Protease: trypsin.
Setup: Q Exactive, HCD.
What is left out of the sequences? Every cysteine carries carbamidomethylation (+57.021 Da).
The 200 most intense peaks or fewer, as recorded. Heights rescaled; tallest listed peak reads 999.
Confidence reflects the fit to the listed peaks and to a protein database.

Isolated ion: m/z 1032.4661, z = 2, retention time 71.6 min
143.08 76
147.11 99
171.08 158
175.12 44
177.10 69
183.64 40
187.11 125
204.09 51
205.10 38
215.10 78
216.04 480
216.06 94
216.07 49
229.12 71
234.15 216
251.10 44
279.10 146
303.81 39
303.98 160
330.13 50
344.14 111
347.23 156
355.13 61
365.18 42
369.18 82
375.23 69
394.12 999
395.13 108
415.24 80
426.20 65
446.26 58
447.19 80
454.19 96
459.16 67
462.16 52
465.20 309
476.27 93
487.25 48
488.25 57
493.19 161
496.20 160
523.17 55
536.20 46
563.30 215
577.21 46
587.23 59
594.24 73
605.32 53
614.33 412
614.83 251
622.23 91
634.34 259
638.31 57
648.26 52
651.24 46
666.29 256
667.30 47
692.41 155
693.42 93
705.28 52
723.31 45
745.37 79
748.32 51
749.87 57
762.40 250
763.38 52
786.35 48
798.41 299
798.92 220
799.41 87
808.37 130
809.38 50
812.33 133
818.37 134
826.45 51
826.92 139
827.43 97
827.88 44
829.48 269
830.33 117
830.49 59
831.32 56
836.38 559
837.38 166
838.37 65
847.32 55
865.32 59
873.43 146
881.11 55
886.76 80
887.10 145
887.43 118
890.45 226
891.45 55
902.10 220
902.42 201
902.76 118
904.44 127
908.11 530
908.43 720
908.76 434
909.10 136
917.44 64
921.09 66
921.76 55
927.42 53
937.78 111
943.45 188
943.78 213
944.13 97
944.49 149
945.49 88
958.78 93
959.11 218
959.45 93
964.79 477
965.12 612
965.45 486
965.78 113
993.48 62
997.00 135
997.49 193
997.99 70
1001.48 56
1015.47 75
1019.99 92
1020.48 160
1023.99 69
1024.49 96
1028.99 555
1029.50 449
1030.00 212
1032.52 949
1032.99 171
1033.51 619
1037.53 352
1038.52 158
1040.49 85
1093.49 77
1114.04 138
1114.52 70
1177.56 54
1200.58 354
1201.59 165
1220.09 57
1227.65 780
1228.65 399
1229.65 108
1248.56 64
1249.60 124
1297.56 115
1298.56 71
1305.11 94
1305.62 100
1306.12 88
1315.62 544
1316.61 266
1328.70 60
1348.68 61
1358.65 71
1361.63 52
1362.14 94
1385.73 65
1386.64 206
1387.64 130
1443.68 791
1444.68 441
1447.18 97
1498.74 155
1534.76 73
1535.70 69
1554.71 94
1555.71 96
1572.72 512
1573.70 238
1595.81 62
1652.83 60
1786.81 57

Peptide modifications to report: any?
Negative.

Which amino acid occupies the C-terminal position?
Lysine, written K.

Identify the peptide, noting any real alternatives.
YDDVEGANYFQQASELSK
Posterior probability: 99%
Close rivals: -

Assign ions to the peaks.
147.11 -> y1, 234.15 -> y2, 251.10 -> a2, 279.10 -> b2, 347.23 -> y3, 394.12 -> b3, 395.13 -> b3 isotope, 465.20 -> a4, 476.27 -> y4, 493.19 -> b4, 563.30 -> y5, 594.24 -> a5, 622.23 -> b5, 634.34 -> y6, 745.37 -> y7-NH3, 762.40 -> y7, 847.32 -> b8-NH3, 873.43 -> y8-NH3, 890.45 -> y8, 891.45 -> y8 isotope, 1037.53 -> y9, 1200.58 -> y10, 1201.59 -> y10 isotope, 1554.71 -> y14-NH3, 1555.71 -> y14-NH3 isotope

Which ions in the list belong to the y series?
y1, y2, y3, y4, y5, y6, y7, y8, y9 and y10.

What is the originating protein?
NADH-ubiquinone oxidoreductase 75 kDa subunit, mitochondrial (NDUFS1, P15690), residues 656 to 673.